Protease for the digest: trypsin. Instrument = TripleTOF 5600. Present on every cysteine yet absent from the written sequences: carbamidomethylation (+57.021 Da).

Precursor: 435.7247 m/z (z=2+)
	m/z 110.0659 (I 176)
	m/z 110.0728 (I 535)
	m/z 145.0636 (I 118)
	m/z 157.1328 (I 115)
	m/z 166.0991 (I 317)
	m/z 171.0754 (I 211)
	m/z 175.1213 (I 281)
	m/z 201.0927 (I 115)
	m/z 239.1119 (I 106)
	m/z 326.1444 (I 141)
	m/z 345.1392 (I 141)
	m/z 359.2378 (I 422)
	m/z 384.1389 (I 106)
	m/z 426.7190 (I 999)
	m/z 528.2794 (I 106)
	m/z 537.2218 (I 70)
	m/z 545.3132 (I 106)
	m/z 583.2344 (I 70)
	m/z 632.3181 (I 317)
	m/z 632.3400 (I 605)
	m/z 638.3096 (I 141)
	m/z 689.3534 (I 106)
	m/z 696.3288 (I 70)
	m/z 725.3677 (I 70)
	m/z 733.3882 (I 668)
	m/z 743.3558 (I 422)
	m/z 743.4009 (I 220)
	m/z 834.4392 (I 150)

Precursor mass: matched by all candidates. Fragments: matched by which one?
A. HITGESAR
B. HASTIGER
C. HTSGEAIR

Choice C (HTSGEAIR). Matched b and y ions per candidate: 3 for A, 3 for B and 9 for C.

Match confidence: very high
Assigned peaks:
ion	m/z
imm. H	110.0728
int. SG	145.0636
y_1	175.1213
b_2	239.1119
b_3	326.1444
int. SGEA	345.1392
y_3	359.2378
p-H2O++	426.7190
y_5-NH3	528.2794
y_5	545.3132
b_6	583.2344
y_6	632.3400
b_7	696.3288
y_7	733.3882